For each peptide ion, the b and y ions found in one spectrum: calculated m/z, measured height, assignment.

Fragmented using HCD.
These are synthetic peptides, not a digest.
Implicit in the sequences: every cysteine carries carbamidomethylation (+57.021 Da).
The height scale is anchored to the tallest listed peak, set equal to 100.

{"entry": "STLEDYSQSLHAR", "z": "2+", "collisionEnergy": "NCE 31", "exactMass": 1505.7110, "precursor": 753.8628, "data": [[1076.512, 100.0, "y9"], [798.422, 90.0, "y7"], [1205.555, 74.0, "y10"], [961.485, 73.0, "y8"], [583.331, 38.0, "y5"], [189.087, 32.0, "b2"], [711.390, 32.0, "y6"], [383.215, 31.0, "y3"], [175.119, 24.0, "y1"], [246.156, 24.0, "y2"], [659.823, 23.0, "y11++"], [1318.639, 21.0, "y11"], [496.299, 15.0, "y4"], [603.281, 13.0, "y10++"], [546.241, 11.0, "b5"], [538.760, 9.0, "y9++"], [302.171, 8.0, "b3"], [481.246, 7.0, "y8++"], [431.214, 6.0, "b4"], [399.714, 3.0, "y7++"], [709.304, 3.0, "b6"], [710.347, 3.0, "y12++"], [1261.570, 3.0, "b11"], [796.336, 2.0, "b7"], [924.395, 2.0, "b8"], [1332.607, 1.0, "b12"]]}

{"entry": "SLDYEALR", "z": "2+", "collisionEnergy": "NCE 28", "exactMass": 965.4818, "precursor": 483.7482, "data": [[766.373, 100.0, "y6"], [201.123, 32.0, "b2"], [651.346, 29.0, "y5"], [488.283, 16.0, "y4"], [316.150, 15.0, "b3"], [359.240, 10.0, "y3"], [175.119, 4.0, "y1"], [288.203, 2.0, "y2"], [440.232, 2.0, "y7++"]]}

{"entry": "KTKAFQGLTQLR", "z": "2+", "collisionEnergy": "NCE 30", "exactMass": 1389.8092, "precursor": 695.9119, "data": [[687.415, 100.0, "y6"], [1033.579, 83.0, "y9"], [581.341, 70.0, "y10++"], [962.542, 66.0, "y8"], [815.473, 45.0, "y7"], [631.864, 44.0, "y11++"], [230.150, 26.0, "b2"], [175.119, 21.0, "y1"], [1161.674, 20.0, "y10"], [1262.722, 15.0, "y11"], [358.245, 13.0, "b3"], [517.309, 13.0, "y4"], [704.409, 11.0, "b6"], [429.282, 10.0, "b4"], [576.350, 9.0, "b5"], [630.393, 6.0, "y5"], [288.203, 5.0, "y2"], [416.262, 5.0, "y3"], [874.515, 4.0, "b8"], [1216.705, 3.0, "b11"], [975.562, 2.0, "b9"], [1103.621, 2.0, "b10"]]}

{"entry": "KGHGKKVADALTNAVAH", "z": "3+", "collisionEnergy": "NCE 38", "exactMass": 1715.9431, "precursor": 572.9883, "data": [[156.077, 100.0, "y1"], [227.114, 42.0, "y2"], [612.310, 14.0, "y6"], [323.183, 10.0, "b3"], [326.182, 8.0, "y3"], [496.785, 8.0, "b10++"], [508.299, 8.0, "b5"], [186.124, 7.0, "b2"], [397.219, 7.0, "y4"], [511.262, 7.0, "y5"], [553.327, 6.0, "b11++"], [696.391, 6.0, "b14++"], [461.267, 5.0, "b9++"], [660.873, 5.0, "b13++"], [380.204, 4.0, "b4"], [403.753, 4.0, "b8++"], [603.851, 4.0, "b12++"], [992.564, 4.0, "b10"], [636.394, 3.0, "b6"], [725.394, 3.0, "y7"], [318.701, 2.0, "b6++"], [368.235, 2.0, "b7++"], [735.462, 2.0, "b7"], [796.431, 2.0, "y8"], [806.500, 2.0, "b8"], [911.458, 2.0, "y9"], [921.526, 2.0, "b9"], [982.495, 2.0, "y10"], [1105.648, 2.0, "b11"]]}

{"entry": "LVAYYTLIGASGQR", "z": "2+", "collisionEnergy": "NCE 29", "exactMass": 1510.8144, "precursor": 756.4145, "data": [[575.290, 100.0, "y6"], [688.374, 62.0, "y7"], [902.505, 55.0, "y9"], [213.160, 51.0, "b2"], [1065.569, 47.0, "y10"], [284.197, 45.0, "b3"], [1299.669, 33.0, "y12"], [801.458, 28.0, "y8"], [1228.632, 21.0, "y11"], [518.268, 16.0, "y5"], [360.199, 10.0, "y3"], [711.371, 6.0, "b6"], [824.455, 6.0, "b7"], [175.119, 4.0, "y1"], [610.324, 4.0, "b5"], [303.178, 1.0, "y2"], [533.288, 1.0, "y10++"], [937.539, 1.0, "b8"], [1398.738, 1.0, "y13"]]}

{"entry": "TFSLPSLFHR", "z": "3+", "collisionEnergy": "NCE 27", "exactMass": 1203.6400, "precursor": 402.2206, "data": [[378.711, 100.0, "y6++"], [756.415, 60.0, "y6"], [659.362, 25.0, "y5"], [459.246, 21.0, "y3"], [572.330, 13.0, "y4"], [249.123, 10.0, "b2"], [175.119, 7.0, "y1"], [312.178, 7.0, "y2"], [330.185, 5.0, "y5++"], [435.253, 5.0, "y7++"], [230.127, 3.0, "y3++"], [336.155, 2.0, "b3"], [478.769, 2.0, "y8++"], [286.669, 1.0, "y4++"], [869.499, 1.0, "y7"]]}

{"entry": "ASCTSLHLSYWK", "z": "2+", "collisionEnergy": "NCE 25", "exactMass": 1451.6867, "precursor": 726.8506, "data": [[647.816, 100.0, "y10++"], [833.430, 65.0, "y6"], [691.332, 56.0, "y11++"], [1033.547, 46.0, "y8"], [1134.594, 46.0, "y9"], [583.287, 42.0, "y4"], [696.372, 35.0, "y5"], [147.113, 34.0, "y1"], [333.192, 32.0, "y2"], [946.515, 27.0, "y7"], [757.330, 26.0, "b7"], [1306.589, 24.0, "b11"], [870.414, 23.0, "b8"], [1120.509, 18.0, "b10"], [496.255, 17.0, "y3"], [957.446, 16.0, "b9"], [159.076, 9.0, "b2"], [319.107, 9.0, "b3"], [1294.625, 6.0, "y10"], [420.155, 3.0, "b4"]]}

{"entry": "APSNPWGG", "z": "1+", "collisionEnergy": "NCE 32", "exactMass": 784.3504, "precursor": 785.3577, "data": [[416.193, 100.0, "y4"], [370.172, 43.0, "b4"], [319.140, 19.0, "y3"], [467.225, 14.0, "b5"], [169.097, 11.0, "b2"], [714.321, 9.0, "y7"], [653.304, 8.0, "b6"], [530.236, 7.0, "y5"], [710.326, 4.0, "b7"]]}